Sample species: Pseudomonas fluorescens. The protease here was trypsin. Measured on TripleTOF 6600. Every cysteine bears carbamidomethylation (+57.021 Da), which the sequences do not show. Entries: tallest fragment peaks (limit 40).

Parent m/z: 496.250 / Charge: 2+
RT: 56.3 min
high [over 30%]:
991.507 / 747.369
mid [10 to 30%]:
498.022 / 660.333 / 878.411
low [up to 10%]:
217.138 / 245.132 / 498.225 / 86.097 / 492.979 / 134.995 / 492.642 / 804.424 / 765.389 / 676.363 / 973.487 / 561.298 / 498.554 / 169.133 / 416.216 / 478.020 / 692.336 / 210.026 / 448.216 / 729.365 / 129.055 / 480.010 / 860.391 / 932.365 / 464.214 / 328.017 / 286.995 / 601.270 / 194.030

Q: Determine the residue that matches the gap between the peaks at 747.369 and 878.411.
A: A difference of 131.042 is observed; it matches methionine (M), residue mass 131.040.

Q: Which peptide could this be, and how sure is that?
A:
  IMSPVDAMK (0.99)

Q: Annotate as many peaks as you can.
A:
464.21 → y4
660.33 → y6
747.37 → y7
878.41 → y8
245.13 → b2
729.37 → y7-H2O
860.39 → y8-H2O
217.14 → a2
86.10 → Imm-L/I

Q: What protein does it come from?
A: Isocitrate dehydrogenase [NADP] (icd_1, A0A5E6UAH2), residues 546 to 554 (not unique: other genes encoding it, 11).